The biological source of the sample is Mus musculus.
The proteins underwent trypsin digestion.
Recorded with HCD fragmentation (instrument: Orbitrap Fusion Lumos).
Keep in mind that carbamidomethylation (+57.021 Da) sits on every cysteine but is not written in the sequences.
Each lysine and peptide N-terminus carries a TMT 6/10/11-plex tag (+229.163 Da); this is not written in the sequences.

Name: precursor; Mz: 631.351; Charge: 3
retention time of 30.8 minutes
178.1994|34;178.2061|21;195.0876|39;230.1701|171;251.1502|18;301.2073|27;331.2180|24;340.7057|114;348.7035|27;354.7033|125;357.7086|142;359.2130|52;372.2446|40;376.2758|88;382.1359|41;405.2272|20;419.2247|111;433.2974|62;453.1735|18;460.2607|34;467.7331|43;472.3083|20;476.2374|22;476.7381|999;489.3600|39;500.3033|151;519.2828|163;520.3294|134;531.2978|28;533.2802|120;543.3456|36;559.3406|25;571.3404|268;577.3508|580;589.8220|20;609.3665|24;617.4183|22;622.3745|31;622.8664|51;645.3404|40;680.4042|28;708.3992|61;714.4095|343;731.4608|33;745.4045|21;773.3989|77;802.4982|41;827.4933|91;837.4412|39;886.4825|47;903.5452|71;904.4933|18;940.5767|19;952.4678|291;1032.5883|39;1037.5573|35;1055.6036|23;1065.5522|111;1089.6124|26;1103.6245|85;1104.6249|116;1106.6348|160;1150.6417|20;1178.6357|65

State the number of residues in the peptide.
A total of 14 residues.

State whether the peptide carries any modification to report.
None.

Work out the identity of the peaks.
376.2758,y1
433.2974,y2
520.3294,y3
577.3508,y4
714.4095,y5
357.7086,y5++
827.4933,y6
940.5767,y7
1055.6036,y8
301.2073,b1
372.2446,b2
500.3033,b3
571.3404,b4
708.3992,b5
354.7033,b5++
837.4412,b6
419.2247,b6++
952.4678,b7
476.7381,b7++
1065.5522,b8
533.2802,b8++
1178.6357,b9
589.8220,b9++
559.3406,y4-H2O
348.7035,y5-H2O++
467.7331,b7-H2O++
472.3083,a3
543.3456,a4
680.4042,a5
1037.5573,a8
1150.6417,a9
195.0876,HG internal
251.1502,IH internal
382.1359,HED internal
453.1735,AHED internal
230.1701,tag ion

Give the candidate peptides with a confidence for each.
AAQAHEDIIHGSGK
Est. probability: 99%
Likely also present: ETANQLK/2 at m/z 631.38, with b2 460.2607, y2 489.3600, b3 531.2978, y3 617.4183, b4 645.3404, y4 731.4608, b5 773.3989, y5 802.4982, b6 886.4825, y6 903.5452